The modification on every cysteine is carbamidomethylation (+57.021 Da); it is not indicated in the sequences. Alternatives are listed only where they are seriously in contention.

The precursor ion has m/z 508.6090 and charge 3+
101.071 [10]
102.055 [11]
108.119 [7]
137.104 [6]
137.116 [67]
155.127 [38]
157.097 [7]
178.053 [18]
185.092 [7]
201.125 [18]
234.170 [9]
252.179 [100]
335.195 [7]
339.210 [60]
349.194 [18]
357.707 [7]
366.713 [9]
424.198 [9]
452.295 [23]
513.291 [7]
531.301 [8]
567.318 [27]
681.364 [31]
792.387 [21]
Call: K[Label:13C(6)15N(2)]K[Label:13C(6)15N(2)]EEPSQNDISPK[Label:13C(6)15N(2)]
How sure: very strong, 99%
Formula: C45[13C]18H106N12[15N]6O24
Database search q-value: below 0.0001
Protein: Nucleolar RNA helicase 2 (DDX21, Q9NR30)
Location: 79-91
Neutral mass: 1522.805 Da
Residues the ladder does not order: E3-Q7
Fragment ions:
y1 155.127
y2 252.179
y3 339.210
y4 452.295
y5 567.318
y6 681.364
b2^2+ 137.116
y2-18 234.170
b6-18^2+ 349.194
internal PS-28 157.097
internal PS 185.092
imm(Q) 101.071
imm(E) 102.055

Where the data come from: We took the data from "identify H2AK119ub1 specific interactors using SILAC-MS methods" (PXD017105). The sample under study is from Homo sapiens. SILAC-labelled 293T nuclear extract; pull-down with biotinylated H2A or H2AK119ub1 mononucleosomes on streptavidin beads; light and heavy eluates combined, in-gel digested; nano-LC-MS/MS on Easy nLC 1000 with Q Exactive. Sample details: strain: HEK293T; material: nuclear extract pull-down; extract: mononucleosome pull-down, in-gel digest; bait: H2AK119ub1 mononucleosome and unmodified H2A mononucleosome mixed. The digestion used trypsin. Measured on Q Exactive (HCD).